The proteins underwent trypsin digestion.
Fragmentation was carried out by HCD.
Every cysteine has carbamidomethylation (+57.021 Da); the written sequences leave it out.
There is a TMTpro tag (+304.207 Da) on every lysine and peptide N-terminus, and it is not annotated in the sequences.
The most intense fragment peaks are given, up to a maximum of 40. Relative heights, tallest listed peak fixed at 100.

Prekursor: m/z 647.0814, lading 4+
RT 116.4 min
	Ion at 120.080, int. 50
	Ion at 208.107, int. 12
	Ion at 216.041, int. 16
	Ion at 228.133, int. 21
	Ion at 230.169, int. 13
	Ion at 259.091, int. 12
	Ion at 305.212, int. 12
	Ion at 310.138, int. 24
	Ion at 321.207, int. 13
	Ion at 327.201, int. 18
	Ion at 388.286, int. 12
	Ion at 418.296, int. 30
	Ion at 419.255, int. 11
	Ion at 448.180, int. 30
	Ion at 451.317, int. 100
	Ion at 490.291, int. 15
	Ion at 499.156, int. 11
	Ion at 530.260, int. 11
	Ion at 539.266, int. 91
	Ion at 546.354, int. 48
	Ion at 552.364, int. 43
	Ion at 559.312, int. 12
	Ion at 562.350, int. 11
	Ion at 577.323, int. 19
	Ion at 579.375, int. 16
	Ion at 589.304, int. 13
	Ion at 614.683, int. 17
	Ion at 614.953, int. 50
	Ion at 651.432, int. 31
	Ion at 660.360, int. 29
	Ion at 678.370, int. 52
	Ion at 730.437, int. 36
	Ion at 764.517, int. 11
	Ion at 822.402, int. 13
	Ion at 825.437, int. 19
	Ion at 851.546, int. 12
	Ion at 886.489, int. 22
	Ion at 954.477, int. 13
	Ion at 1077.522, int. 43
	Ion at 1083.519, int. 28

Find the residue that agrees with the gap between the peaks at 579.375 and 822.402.
The residue matching the gap of 243.027 is tyrosine (Y) with phosphorylation, residue mass 243.030.

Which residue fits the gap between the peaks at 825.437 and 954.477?
The match is glutamate (E): gap 129.040, residue mass 129.043.

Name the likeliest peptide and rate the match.
NASTFEEVVQVPSAY[Phospho]QK (confidence 98%)

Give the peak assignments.
y1	451.317
y2	579.375
y3	822.402
y6	1077.522
y6^2	539.266
b1	419.255
b2	490.291
b3	577.323
b4	678.370
b5	825.437
b6	954.477
b7	1083.519
y2-NH3	562.350
y6-H2O^2	530.260
b3-H2O	559.312
b4-H2O	660.360
internal-VQ	228.133
internal-EE	259.091
internal-VVQ	327.201
internal-PSAY[Phospho]	499.156
imm(F)	120.080
imm(Y(ph))	216.041
intact tag	305.212